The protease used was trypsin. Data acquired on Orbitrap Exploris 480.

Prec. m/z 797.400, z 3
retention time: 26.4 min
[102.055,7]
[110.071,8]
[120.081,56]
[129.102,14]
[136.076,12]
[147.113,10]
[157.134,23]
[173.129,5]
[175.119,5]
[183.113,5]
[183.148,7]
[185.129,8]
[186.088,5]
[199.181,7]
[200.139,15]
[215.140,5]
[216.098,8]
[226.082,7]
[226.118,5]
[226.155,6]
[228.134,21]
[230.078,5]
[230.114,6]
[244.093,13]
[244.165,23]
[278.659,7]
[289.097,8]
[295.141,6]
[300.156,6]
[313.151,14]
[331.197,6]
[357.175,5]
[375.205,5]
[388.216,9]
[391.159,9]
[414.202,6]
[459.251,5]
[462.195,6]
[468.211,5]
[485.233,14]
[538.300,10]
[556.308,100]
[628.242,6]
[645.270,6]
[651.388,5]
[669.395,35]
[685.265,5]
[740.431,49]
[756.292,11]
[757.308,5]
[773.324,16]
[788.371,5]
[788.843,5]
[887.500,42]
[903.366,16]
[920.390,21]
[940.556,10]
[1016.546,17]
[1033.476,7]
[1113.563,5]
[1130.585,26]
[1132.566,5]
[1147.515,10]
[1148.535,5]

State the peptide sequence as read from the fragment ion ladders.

Charge 3+ and m/z 797.400 put the neutral mass of the precursor at 2389.178 Da.

In the y series, reading runs from the C-terminus and begins at water plus a proton (19.018):
y1 147.113: +128.095 = K
y2 244.165: +97.052 = P
y3 331.197: +87.032 = S
y4 388.216: +57.019 = G
y5 459.251: +71.035 = A
y6 556.308: +97.057 = P
y7 669.395: +113.087 = L/I
y8 740.431: +71.036 = A
y9 887.500: +147.069 = F
y10 1016.546: +129.046 = E
y11 1130.585: +114.039 = N
Gap between the last y ion and the whole peptide (MH+): 1259.60 = a gap that this step does not resolve

From a start of one proton (1.007), the b ions read from the N-terminal end:
b2 185.129: +184.122 = perhaps A + L/I (order unknown)
b3 300.156: +115.027 = D
b4 414.202: +114.046 = N
b5 485.233: +71.031 = A
b6 645.270: +160.037 = C(+57.02)
b? 773.324: +128.054 = perhaps Q, or A + G (order unknown)
b? 920.390: +147.066 = F
b? 1033.476: +113.086 = L/I
b? 1147.515: +114.039 = N

Given the precursor mass, the b ion at 1147.515 and the y ion at 1130.585 break bonds that are 113.09 apart: L/I

Partial sequence: <gap 184.122>DNAC[Carbamidomethyl]<gap 128.054>FLNLNEFALPAGSPK. Mass does not tell L from I, so L stands for either.

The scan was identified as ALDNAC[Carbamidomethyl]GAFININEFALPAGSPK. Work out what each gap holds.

- AL: calculated 184.121, observed 184.122
- GA: calculated 128.059, observed 128.054
Peptide mass: 2389.174 Da (calculated).

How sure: near certain
Annotated peaks: y6 (556.308) | imm(F) (120.081) | y8 (740.431) | y9 (887.500) | y7 (669.395) | y11 (1130.585) | a2 (157.134) | y2 (244.165) | internal IN (228.134) | b9 (920.390) | y10 (1016.546) | b9-NH3 (903.366) | b8 (773.324) | internal IN-CO (200.139) | internal PAGS (313.151) | y1-H2O (129.102) | b5 (485.233) | internal NE (244.093) | b8-NH3 (756.292) | y6-H2O (538.300) | b11 (1147.515) | y1 (147.113) | internal NEF (391.159) | y4 (388.216) | b2 (185.129) | internal AGS (216.098) | internal AC[Carbamidomethyl]G (289.097) | internal NE-H2O (226.082) | imm(E) (102.055) | b10 (1033.476) | y6(2+) (278.659) | b3 (300.156) | y3 (331.197) | b4 (414.202) | y2-H2O (226.155) | b6 (645.270) | b6-NH3 (628.242) | b5-NH3 (468.211) | internal DN (230.078) | y11-NH3 (1113.563) | internal FIN (375.205) | y5 (459.251) | b7-NH3 (685.265) | internal NA (186.088) | y7-H2O (651.388) | internal INE (357.175) | internal PAG (226.118)